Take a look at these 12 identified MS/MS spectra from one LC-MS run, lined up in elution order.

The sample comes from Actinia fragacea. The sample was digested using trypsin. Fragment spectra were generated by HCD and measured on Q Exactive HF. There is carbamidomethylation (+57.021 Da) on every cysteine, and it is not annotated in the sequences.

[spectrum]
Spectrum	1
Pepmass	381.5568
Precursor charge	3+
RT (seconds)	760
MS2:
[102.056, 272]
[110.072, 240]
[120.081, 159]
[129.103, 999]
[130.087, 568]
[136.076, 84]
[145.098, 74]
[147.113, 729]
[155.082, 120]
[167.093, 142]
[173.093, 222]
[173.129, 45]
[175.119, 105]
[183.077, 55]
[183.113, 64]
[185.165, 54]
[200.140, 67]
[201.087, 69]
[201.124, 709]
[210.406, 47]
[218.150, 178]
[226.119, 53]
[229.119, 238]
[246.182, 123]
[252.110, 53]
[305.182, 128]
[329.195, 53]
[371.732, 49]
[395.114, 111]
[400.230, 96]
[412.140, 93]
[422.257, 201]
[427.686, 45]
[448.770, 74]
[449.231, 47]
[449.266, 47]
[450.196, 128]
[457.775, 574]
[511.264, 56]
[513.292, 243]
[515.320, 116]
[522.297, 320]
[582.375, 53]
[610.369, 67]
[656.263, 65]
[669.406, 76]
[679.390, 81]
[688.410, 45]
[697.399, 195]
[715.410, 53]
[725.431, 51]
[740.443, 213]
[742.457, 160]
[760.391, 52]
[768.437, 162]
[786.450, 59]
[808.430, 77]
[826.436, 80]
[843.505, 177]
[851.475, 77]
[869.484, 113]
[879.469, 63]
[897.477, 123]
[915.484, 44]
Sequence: VEATARPLSAK
ID confidence: secure, 99%
Calculated mass: 1141.6455 Da | Share of listed intensity explained: 66%
Peak assignments:
m/z 102.056: Imm-E
m/z 129.103: y1-H2O+
m/z 130.087: y1-NH3+
m/z 145.098: int(AT-CO)
m/z 147.113: y1+
m/z 155.082: int(AT-H2O)
m/z 173.093: int(AT)
m/z 183.077: int(EA-H2O)
m/z 200.140: y2-H2O+
m/z 201.087: int(EA)
m/z 201.124: a2+
m/z 218.150: y2+
m/z 229.119: b2+
m/z 305.182: y3+
m/z 329.195: int(TAR)
m/z 371.732: y7++
m/z 400.230: int(ATAR)
m/z 422.257: y8++
m/z 448.770: y9-H2O++
m/z 449.266: y9-NH3++
m/z 457.775: y9++
m/z 513.292: y10-H2O++
m/z 515.320: y5+
m/z 522.297: y10++
m/z 725.431: y7-NH3+
m/z 742.457: y7+
m/z 843.505: y8+

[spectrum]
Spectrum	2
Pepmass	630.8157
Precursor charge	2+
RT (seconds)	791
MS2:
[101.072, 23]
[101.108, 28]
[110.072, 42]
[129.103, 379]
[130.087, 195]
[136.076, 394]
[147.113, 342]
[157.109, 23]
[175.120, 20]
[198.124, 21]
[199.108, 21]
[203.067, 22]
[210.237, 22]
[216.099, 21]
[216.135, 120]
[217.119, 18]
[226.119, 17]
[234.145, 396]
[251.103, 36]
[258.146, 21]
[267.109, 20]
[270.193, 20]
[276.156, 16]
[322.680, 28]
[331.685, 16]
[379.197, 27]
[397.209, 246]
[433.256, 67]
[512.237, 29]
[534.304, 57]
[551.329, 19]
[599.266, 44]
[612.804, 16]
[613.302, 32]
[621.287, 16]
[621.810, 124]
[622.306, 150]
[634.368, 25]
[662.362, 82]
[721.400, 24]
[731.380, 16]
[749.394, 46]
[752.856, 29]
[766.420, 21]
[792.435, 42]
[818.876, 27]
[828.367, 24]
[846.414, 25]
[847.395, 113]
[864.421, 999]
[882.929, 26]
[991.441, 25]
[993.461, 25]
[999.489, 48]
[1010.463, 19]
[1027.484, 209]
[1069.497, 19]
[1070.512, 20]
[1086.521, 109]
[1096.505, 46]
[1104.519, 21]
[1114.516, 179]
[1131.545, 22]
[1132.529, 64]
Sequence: RLYTQSDYSK
ID confidence: secure, 99%
Calculated mass: 1259.6146 Da | Share of listed intensity explained: 89%
Peak assignments:
m/z 101.072: Imm-Q
m/z 101.108: Imm-K
m/z 129.103: y1-H2O+
m/z 130.087: y1-NH3+
m/z 136.076: Imm-Y
m/z 147.113: y1+
m/z 203.067: int(SD)
m/z 216.099: int(QS)
m/z 216.135: y2-H2O+
m/z 217.119: y2-NH3+
m/z 234.145: y2+
m/z 251.103: int(YS)
m/z 270.193: b2+
m/z 322.680: b5-H2O++
m/z 331.685: b5++
m/z 379.197: y3-H2O+
m/z 397.209: y3+
m/z 433.256: b3+
m/z 512.237: y4+
m/z 534.304: b4+
m/z 599.266: y5+
m/z 621.810: precursor-H2O++
m/z 622.306: precursor-NH3++
m/z 634.368: a5+
m/z 662.362: b5+
m/z 721.400: a6+
m/z 731.380: b6-H2O+
m/z 749.394: b6+
m/z 828.367: y7+
m/z 846.414: b7-H2O+
m/z 847.395: b7-NH3+
m/z 864.421: b7+
m/z 991.441: y8+
m/z 999.489: a8+
m/z 1010.463: b8-NH3+
m/z 1027.484: b8+
m/z 1086.521: a9+
m/z 1096.505: b9-H2O+
m/z 1104.519: y9+
m/z 1114.516: b9+

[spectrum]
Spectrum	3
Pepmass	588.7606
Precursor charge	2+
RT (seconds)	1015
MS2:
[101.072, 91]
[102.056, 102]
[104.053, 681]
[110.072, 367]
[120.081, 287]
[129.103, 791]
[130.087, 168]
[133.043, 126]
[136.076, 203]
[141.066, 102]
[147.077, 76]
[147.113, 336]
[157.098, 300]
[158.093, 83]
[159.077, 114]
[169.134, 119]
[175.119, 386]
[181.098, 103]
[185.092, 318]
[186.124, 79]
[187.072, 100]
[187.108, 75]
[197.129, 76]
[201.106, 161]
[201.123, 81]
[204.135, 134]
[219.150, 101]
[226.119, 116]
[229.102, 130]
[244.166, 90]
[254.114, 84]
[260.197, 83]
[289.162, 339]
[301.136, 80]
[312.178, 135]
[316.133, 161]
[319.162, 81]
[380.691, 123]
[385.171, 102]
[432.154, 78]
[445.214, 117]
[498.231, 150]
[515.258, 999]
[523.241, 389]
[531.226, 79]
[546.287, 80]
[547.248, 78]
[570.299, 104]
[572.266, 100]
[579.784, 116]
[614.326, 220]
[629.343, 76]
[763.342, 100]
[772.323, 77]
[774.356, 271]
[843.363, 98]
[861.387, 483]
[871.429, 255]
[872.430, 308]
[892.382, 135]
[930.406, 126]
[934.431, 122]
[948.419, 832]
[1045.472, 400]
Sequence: MPSSCVPENR
ID confidence: secure, 99%
Calculated mass: 1175.5063 Da | Share of listed intensity explained: 54%
Peak assignments:
m/z 102.056: Imm-E
m/z 104.053: Imm-M
m/z 133.043: Imm-C(cam)
m/z 157.098: int(PS-CO)
m/z 158.093: y1-NH3+
m/z 169.134: int(VP-CO)
m/z 175.119: y1+
m/z 185.092: int(PS)
m/z 197.129: int(VP)
m/z 201.106: a2+
m/z 229.102: b2+
m/z 289.162: y2+
m/z 316.133: b3+
m/z 432.154: int(PSSC)
m/z 498.231: y4-NH3+
m/z 515.258: y4+
m/z 523.241: y9++
m/z 531.226: int(PSSCV)
m/z 614.326: y5+
m/z 774.356: y6+
m/z 861.387: y7+
m/z 930.406: y8-H2O+
m/z 948.419: y8+
m/z 1045.472: y9+

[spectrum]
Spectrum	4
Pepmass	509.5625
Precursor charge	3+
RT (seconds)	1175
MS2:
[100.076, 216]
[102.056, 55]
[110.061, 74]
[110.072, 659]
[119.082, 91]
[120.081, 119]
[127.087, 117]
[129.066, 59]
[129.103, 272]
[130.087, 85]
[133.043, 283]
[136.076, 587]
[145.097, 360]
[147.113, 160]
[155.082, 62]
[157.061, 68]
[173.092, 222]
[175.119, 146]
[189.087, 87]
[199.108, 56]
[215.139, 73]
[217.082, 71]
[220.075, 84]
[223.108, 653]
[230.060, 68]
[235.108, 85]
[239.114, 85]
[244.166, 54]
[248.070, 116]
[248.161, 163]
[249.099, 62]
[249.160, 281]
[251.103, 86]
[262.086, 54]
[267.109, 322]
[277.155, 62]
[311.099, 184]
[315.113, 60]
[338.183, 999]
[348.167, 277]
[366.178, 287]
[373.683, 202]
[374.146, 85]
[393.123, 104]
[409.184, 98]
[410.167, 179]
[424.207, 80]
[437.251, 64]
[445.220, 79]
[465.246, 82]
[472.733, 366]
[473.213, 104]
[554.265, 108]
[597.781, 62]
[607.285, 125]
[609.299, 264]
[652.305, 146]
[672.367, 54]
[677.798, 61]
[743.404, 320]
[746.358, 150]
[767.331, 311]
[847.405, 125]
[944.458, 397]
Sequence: ATCSYPTHGVDYR
ID confidence: secure, 99%
Calculated mass: 1525.6620 Da | Share of listed intensity explained: 58%
Peak assignments:
m/z 110.072: Imm-H
m/z 133.043: Imm-C(cam)
m/z 136.076: Imm-Y
m/z 145.097: a2+
m/z 155.082: b2-H2O+
m/z 173.092: b2+
m/z 175.119: y1+
m/z 199.108: int(PT)
m/z 220.075: int(CS-CO)
m/z 223.108: int(SY-CO)
m/z 230.060: int(CS-H2O)
m/z 239.114: int(TH)
m/z 248.070: int(CS)
m/z 251.103: int(SY)
m/z 262.086: int(TC)
m/z 315.113: b3-H2O+
m/z 338.183: y2+
m/z 373.683: y6++
m/z 409.184: int(HGVD)
m/z 424.207: y7++
m/z 472.733: y8++
m/z 554.265: y9++
m/z 597.781: y10++
m/z 607.285: int(PTHGVD)
m/z 609.299: y5+
m/z 677.798: y11++
m/z 746.358: y6+
m/z 847.405: y7+
m/z 944.458: y8+

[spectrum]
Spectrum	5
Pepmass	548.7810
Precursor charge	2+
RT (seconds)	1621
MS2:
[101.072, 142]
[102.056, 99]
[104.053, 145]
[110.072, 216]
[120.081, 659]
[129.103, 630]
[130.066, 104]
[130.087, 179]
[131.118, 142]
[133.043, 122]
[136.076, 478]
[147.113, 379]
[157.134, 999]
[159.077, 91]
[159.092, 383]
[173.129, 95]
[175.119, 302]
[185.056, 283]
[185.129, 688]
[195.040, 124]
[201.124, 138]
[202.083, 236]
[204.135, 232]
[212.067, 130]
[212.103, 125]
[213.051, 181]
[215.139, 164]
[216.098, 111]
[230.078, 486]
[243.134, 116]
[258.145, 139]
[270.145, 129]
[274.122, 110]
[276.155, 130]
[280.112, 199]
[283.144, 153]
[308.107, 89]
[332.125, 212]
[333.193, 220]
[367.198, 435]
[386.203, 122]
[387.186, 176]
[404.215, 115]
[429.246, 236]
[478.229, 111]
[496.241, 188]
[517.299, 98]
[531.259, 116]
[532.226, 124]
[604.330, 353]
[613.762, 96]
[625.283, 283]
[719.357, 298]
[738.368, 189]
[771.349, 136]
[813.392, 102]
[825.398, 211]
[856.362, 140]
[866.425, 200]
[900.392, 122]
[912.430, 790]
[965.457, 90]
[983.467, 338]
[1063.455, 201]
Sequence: LASSLEEYGK
ID confidence: secure, 99%
Calculated mass: 1095.5448 Da | Share of listed intensity explained: 43%
Peak assignments:
m/z 102.056: Imm-E
m/z 129.103: y1-H2O+
m/z 130.087: y1-NH3+
m/z 136.076: Imm-Y
m/z 147.113: y1+
m/z 157.134: a2+
m/z 185.129: b2+
m/z 204.135: y2+
m/z 367.198: y3+
m/z 478.229: y4-H2O+
m/z 496.241: y4+
m/z 625.283: y5+
m/z 738.368: y6+
m/z 825.398: y7+
m/z 912.430: y8+
m/z 965.457: y9-H2O+
m/z 983.467: y9+
Likely co-fragmented peptide: DNFDSLQEK [z=2] - b2+ 230.078, y2+ 276.155, y3+ 404.215, y4+ 517.299, y5+ 604.330, y6+ 719.357, y7+ 866.425

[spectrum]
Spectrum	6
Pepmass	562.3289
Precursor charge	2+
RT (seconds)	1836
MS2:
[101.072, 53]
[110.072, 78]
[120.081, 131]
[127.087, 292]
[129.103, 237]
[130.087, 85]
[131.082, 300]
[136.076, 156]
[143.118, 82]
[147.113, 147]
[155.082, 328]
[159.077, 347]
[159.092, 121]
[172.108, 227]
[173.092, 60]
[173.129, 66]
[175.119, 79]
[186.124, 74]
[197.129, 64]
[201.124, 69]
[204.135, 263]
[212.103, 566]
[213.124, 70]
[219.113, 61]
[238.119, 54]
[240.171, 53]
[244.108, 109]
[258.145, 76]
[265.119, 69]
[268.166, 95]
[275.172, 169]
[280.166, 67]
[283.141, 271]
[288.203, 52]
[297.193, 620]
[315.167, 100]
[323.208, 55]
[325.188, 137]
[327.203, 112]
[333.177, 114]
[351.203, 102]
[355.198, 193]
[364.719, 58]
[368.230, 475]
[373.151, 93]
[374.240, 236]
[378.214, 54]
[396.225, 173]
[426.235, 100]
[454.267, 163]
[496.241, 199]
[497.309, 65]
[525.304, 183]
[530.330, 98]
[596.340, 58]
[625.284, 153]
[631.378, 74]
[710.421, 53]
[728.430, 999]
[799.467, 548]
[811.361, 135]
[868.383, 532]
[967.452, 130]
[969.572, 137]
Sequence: GPGLAPTGVVAGK
ID confidence: secure, 99%
Calculated mass: 1122.6397 Da | Share of listed intensity explained: 66%
Peak assignments:
m/z 127.087: a2+
m/z 129.103: y1-H2O+
m/z 130.087: y1-NH3+
m/z 131.082: int(TG-CO)
m/z 147.113: y1+
m/z 155.082: b2+
m/z 159.077: int(TG)
m/z 186.124: y2-H2O+
m/z 204.135: y2+
m/z 212.103: b3+
m/z 258.145: y3-NH3+
m/z 268.166: int(PGL)
m/z 275.172: y3+
m/z 297.193: a4+
m/z 325.188: b4+
m/z 327.203: int(GVVA)
m/z 355.198: int(PTGV)
m/z 364.719: y8++
m/z 368.230: a5+
m/z 374.240: y4+
m/z 378.214: b5-H2O+
m/z 396.225: b5+
m/z 454.267: int(PTGVV)
m/z 525.304: y12-NH3++
m/z 530.330: y6+
m/z 631.378: y7+
m/z 710.421: y8-H2O+
m/z 728.430: y8+
m/z 799.467: y9+
m/z 969.572: y11+

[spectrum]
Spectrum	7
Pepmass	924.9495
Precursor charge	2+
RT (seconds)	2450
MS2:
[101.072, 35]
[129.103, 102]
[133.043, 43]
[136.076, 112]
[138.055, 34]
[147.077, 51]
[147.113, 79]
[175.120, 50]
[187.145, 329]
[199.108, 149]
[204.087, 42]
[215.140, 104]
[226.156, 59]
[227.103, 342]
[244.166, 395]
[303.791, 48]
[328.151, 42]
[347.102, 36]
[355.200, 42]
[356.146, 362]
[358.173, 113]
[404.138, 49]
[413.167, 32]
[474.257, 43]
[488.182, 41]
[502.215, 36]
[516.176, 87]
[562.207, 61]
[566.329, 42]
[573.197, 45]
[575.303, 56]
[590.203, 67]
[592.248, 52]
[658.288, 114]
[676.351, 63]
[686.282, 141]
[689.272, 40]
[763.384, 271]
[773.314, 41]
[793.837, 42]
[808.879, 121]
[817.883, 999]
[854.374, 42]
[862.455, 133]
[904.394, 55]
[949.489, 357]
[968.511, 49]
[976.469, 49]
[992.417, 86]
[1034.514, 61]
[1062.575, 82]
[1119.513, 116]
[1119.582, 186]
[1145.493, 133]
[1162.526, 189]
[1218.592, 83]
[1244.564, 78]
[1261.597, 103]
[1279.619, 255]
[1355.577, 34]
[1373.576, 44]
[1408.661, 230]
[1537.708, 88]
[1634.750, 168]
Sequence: TLPEECGLSVSTTTEPK
ID confidence: secure, 99%
Calculated mass: 1847.8823 Da | Share of listed intensity explained: 72%
Peak assignments:
m/z 129.103: y1-H2O+
m/z 133.043: Imm-C(cam)
m/z 147.113: y1+
m/z 187.145: a2+
m/z 199.108: int(PE-CO)
m/z 215.140: b2+
m/z 226.156: y2-H2O+
m/z 227.103: int(PE)
m/z 244.166: y2+
m/z 328.151: int(TEP)
m/z 347.102: int(ECG)
m/z 355.200: y3-H2O+
m/z 356.146: int(PEE)
m/z 474.257: y4+
m/z 516.176: int(PEEC)
m/z 573.197: int(PEECG)
m/z 575.303: y5+
m/z 676.351: y6+
m/z 686.282: int(PEECGL)
m/z 763.384: y7+
m/z 808.879: y15-H2O++
m/z 817.883: y15++
m/z 862.455: y8+
m/z 949.489: y9+
m/z 1062.575: y10+
m/z 1119.582: y11+
m/z 1261.597: y12-H2O+
m/z 1279.619: y12+
m/z 1408.661: y13+
m/z 1537.708: y14+
m/z 1634.750: y15+

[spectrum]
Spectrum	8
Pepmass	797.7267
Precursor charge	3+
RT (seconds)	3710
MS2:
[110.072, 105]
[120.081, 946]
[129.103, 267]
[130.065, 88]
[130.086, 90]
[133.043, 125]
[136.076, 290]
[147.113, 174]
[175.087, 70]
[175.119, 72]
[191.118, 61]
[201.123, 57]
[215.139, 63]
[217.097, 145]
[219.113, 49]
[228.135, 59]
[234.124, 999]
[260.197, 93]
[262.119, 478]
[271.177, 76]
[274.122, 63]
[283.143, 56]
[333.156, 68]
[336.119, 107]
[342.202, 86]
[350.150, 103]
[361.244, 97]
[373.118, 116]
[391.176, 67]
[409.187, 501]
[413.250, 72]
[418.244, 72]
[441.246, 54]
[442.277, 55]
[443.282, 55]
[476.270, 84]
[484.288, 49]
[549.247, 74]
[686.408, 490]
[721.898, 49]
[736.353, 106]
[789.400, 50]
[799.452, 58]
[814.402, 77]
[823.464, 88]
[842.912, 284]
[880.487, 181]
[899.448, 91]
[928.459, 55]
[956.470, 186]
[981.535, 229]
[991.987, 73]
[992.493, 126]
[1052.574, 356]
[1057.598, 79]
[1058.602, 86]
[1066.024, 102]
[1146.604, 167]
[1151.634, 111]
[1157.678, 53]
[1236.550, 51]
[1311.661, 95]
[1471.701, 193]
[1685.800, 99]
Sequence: NFFAGGIGGVCCVATGHPLDTIK
ID confidence: secure, 99%
Calculated mass: 2390.1511 Da | Share of listed intensity explained: 73%
Peak assignments:
m/z 110.072: Imm-H
m/z 120.081: Imm-F
m/z 129.103: y1-H2O+
m/z 130.086: y1-NH3+
m/z 133.043: Imm-C(cam)
m/z 147.113: y1+
m/z 191.118: int(FA-CO)
m/z 215.139: int(TI)
m/z 219.113: int(FA)
m/z 228.135: int(GGI)
m/z 234.124: a2+
m/z 260.197: y2+
m/z 262.119: b2+
m/z 333.156: int(FAGG)
m/z 361.244: y3+
m/z 391.176: b3-H2O+
m/z 409.187: b3+
m/z 476.270: y4+
m/z 686.408: y6+
m/z 736.353: y13++
m/z 814.402: y15++
m/z 823.464: y7+
m/z 842.912: y16++
m/z 880.487: y8+
m/z 899.448: y17++
m/z 956.470: y19++
m/z 981.535: y9+
m/z 991.987: y20++
m/z 992.493: y20++ iso1
m/z 1052.574: y10+
m/z 1151.634: y11+
m/z 1311.661: y12+
m/z 1471.701: y13+

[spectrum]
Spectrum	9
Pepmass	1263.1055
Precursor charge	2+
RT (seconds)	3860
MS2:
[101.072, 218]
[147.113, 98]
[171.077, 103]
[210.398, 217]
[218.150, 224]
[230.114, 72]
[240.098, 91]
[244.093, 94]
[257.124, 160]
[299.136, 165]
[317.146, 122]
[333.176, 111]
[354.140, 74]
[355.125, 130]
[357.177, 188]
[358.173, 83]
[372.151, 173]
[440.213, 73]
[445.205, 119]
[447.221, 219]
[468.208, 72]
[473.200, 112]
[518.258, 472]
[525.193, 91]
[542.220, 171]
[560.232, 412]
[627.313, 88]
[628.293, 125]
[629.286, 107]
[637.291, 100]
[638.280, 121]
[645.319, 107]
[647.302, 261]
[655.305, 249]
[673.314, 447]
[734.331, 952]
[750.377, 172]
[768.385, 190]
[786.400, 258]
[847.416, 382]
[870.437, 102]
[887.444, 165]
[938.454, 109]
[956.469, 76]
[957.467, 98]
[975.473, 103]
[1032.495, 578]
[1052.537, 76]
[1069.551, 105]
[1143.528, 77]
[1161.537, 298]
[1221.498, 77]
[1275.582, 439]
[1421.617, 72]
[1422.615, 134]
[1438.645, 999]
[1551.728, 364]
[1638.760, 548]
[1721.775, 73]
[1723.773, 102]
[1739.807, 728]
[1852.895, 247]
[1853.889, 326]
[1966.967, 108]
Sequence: STQQDLLTSIYNEGQISEANDAK
ID confidence: secure, 99%
Calculated mass: 2524.1929 Da | Share of listed intensity explained: 84%
Peak assignments:
m/z 101.072: Imm-Q
m/z 147.113: y1+
m/z 171.077: b2-H2O+
m/z 218.150: y2+
m/z 230.114: int(TQ)
m/z 244.093: int(QD)
m/z 257.124: int(QQ)
m/z 299.136: b3-H2O+
m/z 317.146: b3+
m/z 333.176: y3+
m/z 357.177: int(QDL)
m/z 358.173: int(TQQ)
m/z 372.151: int(QQD)
m/z 445.205: b4+
m/z 447.221: y4+
m/z 473.200: int(TQQD)
m/z 518.258: y5+
m/z 542.220: b5-H2O+
m/z 560.232: b5+
m/z 629.286: y6-H2O+
m/z 645.319: a6+
m/z 647.302: y6+
m/z 655.305: b6-H2O+
m/z 673.314: b6+
m/z 734.331: y7+
m/z 768.385: b7-H2O+
m/z 786.400: b7+
m/z 847.416: y8+
m/z 887.444: b8+
m/z 956.469: b9-H2O+
m/z 975.473: y9+
m/z 1032.495: y10+
m/z 1069.551: b10-H2O+
m/z 1143.528: y11-H2O+
m/z 1161.537: y11+
m/z 1275.582: y12+
m/z 1421.617: y13-NH3+
m/z 1438.645: y13+
m/z 1551.728: y14+
m/z 1638.760: y15+
m/z 1739.807: y16+
m/z 1852.895: y17+
m/z 1853.889: y17+ iso1

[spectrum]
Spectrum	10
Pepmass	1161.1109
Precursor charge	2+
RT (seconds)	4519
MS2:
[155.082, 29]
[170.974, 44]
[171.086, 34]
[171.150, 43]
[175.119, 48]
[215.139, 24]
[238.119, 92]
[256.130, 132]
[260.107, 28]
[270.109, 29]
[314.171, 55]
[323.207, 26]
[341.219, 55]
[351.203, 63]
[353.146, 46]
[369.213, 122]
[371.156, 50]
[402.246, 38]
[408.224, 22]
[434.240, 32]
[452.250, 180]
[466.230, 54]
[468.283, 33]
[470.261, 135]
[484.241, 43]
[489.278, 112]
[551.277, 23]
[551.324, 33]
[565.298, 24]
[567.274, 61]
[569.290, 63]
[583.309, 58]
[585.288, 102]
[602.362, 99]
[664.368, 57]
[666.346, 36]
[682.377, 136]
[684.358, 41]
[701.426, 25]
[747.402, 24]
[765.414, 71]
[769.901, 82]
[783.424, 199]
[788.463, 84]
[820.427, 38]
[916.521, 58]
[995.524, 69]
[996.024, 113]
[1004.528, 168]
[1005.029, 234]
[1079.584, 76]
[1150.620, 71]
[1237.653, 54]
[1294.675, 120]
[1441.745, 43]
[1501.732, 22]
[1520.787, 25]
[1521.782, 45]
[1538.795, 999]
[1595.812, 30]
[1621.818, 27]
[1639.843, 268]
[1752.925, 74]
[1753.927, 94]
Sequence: IVDPGTLSPFGSAYQSVLSNIR
ID confidence: secure, 99%
Calculated mass: 2320.2063 Da | Share of listed intensity explained: 52%
Peak assignments:
m/z 155.082: int(PG)
m/z 175.119: y1+
m/z 215.139: int(TL)
m/z 238.119: int(PGT-H2O)
m/z 256.130: int(PGT)
m/z 270.109: int(DPG)
m/z 369.213: int(PGTL)
m/z 371.156: int(DPGT)
m/z 402.246: y3+
m/z 489.278: y4+
m/z 565.298: b6-H2O+
m/z 583.309: b6+
m/z 602.362: y5+
m/z 701.426: y6+
m/z 765.414: b8-H2O+
m/z 769.901: y14++
m/z 783.424: b8+
m/z 788.463: y7+
m/z 916.521: y8+
m/z 1079.584: y9+
m/z 1150.620: y10+
m/z 1237.653: y11+
m/z 1294.675: y12+
m/z 1441.745: y13+
m/z 1520.787: y14-H2O+
m/z 1521.782: y14-NH3+
m/z 1538.795: y14+

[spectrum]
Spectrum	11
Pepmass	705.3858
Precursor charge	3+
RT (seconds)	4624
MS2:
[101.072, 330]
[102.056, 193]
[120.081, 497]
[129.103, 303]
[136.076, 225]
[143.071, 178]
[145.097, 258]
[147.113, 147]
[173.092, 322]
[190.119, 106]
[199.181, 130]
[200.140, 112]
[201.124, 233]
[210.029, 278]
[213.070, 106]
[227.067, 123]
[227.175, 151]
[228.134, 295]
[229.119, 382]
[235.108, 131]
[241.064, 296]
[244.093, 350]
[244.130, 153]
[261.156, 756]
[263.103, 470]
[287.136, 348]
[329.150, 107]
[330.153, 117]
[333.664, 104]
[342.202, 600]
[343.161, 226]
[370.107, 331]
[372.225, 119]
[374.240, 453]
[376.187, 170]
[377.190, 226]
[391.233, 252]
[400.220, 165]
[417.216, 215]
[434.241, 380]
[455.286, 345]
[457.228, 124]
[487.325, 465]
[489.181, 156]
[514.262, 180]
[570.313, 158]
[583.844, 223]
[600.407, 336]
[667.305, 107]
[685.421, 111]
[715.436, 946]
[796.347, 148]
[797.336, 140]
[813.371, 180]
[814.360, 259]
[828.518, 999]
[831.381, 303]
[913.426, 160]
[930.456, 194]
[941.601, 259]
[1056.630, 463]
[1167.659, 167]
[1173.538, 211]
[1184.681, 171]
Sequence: TANLNSTEVQDLIDILLNK
ID confidence: secure, 99%
Calculated mass: 2113.1267 Da | Share of listed intensity explained: 70%
Peak assignments:
m/z 101.072: Imm-Q
m/z 102.056: Imm-E
m/z 129.103: y1-H2O+
m/z 145.097: a2+
m/z 147.113: y1+
m/z 173.092: b2+
m/z 199.181: int(LI-CO)
m/z 200.140: int(NL-CO)
m/z 201.124: int(EV-CO)
m/z 227.175: int(LI)
m/z 228.134: int(NL)
m/z 229.119: int(EV)
m/z 244.093: int(QD)
m/z 244.130: y2-NH3+
m/z 261.156: y2+
m/z 287.136: b3+
m/z 342.202: int(DLI)
m/z 343.161: int(VQD)
m/z 372.225: a4+
m/z 374.240: y3+
m/z 400.220: b4+
m/z 455.286: int(LIDI)
m/z 457.228: int(DLID)
m/z 487.325: y4+
m/z 514.262: b5+
m/z 583.844: y10-H2O++
m/z 600.407: y5+
m/z 715.436: y6+
m/z 813.371: b8-H2O+
m/z 814.360: b8-NH3+
m/z 828.518: y7+
m/z 831.381: b8+
m/z 913.426: b9-NH3+
m/z 930.456: b9+
m/z 941.601: y8+
m/z 1056.630: y9+
m/z 1167.659: y10-NH3+
m/z 1173.538: b11+
m/z 1184.681: y10+

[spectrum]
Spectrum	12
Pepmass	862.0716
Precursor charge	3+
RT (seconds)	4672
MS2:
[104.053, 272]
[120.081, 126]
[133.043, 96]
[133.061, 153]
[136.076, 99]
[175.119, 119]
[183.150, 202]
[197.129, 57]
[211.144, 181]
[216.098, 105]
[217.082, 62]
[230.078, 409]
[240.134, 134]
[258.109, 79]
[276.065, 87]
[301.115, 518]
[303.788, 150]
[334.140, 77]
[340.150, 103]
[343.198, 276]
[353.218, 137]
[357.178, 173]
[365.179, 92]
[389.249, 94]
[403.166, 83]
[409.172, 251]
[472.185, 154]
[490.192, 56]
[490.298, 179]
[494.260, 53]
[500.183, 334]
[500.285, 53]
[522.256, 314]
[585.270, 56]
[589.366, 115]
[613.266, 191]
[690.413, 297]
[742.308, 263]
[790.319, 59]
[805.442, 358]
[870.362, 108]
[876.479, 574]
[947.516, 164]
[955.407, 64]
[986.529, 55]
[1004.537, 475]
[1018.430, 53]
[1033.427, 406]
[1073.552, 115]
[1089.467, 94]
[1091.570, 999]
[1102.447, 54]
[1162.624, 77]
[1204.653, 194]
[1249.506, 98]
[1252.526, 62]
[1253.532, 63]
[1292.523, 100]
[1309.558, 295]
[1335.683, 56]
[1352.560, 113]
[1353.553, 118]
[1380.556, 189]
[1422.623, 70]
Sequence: (pyro)-QIDCLEQYSEMISGAADTVTTLR
ID confidence: secure, 99%
Calculated mass: 2583.1833 Da | Share of listed intensity explained: 60%
Peak assignments:
m/z 104.053: Imm-M
m/z 133.043: Imm-C(cam)
m/z 136.076: Imm-Y
m/z 175.119: y1+
m/z 197.129: a2+
m/z 216.098: int(SGA)
m/z 217.082: int(SE)
m/z 258.109: int(EQ)
m/z 276.065: int(DC)
m/z 340.150: b3+
m/z 389.249: y3+
m/z 403.166: int(CLE)
m/z 472.185: a4+
m/z 490.298: y4+
m/z 494.260: y10-NH3++
m/z 500.183: b4+
m/z 585.270: a5+
m/z 589.366: y5+
m/z 613.266: b5+
m/z 690.413: y6+
m/z 742.308: b6+
m/z 805.442: y7+
m/z 870.362: b7+
m/z 876.479: y8+
m/z 947.516: y9+
m/z 986.529: y10-H2O+
m/z 1004.537: y10+
m/z 1033.427: b8+
m/z 1073.552: y11-H2O+
m/z 1091.570: y11+
m/z 1102.447: b9-H2O+
m/z 1204.653: y12+
m/z 1249.506: b10+
m/z 1335.683: y13+
m/z 1380.556: b11+